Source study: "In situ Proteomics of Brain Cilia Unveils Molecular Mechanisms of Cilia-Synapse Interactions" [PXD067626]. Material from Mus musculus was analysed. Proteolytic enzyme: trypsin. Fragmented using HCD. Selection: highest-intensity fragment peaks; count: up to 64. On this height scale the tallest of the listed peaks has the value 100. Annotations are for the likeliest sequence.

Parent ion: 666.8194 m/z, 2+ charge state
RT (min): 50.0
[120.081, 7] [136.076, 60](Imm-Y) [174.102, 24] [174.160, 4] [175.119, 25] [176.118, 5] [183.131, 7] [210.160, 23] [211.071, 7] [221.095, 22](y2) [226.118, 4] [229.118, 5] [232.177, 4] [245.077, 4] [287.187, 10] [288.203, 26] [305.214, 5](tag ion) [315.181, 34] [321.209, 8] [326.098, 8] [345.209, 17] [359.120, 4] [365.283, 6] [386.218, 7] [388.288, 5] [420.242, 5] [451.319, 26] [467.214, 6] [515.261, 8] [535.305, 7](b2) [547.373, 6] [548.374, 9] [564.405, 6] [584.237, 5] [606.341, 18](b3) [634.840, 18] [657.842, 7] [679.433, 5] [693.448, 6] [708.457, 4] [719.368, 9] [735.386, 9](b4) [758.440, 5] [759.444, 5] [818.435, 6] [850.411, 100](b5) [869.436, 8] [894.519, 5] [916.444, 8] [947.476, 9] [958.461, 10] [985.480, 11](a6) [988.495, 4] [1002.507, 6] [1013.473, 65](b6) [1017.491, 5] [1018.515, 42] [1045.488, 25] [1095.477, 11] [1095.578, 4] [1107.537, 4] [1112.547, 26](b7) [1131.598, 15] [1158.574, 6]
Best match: (+304.21)-TEAEDYVMA
Certainty: secure
Alternatives: none
Bond coverage: 6 of 8 | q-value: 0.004 | Cleavage: one end was not made by the enzyme | Residues the ladder does not order: T1-E2, M8-A9